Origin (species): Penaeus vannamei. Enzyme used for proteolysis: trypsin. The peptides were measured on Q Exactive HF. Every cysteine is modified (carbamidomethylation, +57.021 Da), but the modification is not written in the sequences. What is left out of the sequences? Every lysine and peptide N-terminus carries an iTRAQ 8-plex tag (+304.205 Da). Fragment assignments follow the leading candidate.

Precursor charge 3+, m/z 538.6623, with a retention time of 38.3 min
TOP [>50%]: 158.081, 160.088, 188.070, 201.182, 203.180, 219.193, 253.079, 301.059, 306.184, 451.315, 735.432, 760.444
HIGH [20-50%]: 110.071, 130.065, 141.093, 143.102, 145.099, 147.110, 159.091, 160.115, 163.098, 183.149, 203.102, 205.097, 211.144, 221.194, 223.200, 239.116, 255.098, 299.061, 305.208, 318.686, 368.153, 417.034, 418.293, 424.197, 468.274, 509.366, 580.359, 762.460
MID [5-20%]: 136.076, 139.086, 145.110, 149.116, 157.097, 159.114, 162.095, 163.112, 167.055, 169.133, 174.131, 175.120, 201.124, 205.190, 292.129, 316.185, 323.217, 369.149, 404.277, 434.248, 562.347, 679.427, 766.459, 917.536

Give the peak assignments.
451.315 y1 | 580.359 y2 | 679.427 y3 | 766.459 y4 | 468.274 b1 | 735.432 b4 | 562.347 y2-H2O | 917.536 b6-H2O | 136.076 Y immonium

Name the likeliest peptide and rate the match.
YAPVLSVEK (very high, 99%)

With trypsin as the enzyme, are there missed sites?
No site was missed.

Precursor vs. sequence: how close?
The error is +0.1 ppm relative to the theoretical m/z of 538.6623.